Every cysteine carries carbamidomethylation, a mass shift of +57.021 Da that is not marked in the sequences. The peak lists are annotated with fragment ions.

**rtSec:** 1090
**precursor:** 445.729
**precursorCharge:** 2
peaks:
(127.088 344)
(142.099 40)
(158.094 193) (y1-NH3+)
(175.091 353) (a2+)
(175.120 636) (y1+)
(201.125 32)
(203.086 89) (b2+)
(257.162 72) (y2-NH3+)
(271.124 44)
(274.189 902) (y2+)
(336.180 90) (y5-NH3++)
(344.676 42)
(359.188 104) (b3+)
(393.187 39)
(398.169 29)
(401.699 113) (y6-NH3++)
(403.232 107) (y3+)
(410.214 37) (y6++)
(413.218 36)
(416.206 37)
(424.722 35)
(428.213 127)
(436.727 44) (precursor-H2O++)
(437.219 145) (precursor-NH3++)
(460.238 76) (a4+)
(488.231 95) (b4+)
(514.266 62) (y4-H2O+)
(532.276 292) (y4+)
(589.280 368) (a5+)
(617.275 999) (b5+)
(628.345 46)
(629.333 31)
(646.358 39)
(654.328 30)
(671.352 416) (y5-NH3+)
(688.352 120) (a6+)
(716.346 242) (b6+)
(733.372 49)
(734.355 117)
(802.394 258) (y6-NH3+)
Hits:
1. AMREEVR 99%
Elemental formula: C35H63N13O12S; Theoretical neutral mass: 889.4440 Da; Explained intensity: 84%; Cleavages seen: 6 of 6; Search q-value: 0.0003; Precursor neutral mass: 889.443 Da; Peptide ends: one end was not made by the enzyme; Order not shown by the fragments: none

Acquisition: The proteins were cleaved with trypsin. For these measurements the instrument was Orbitrap Exploris 480 and fragmentation was done by HCD.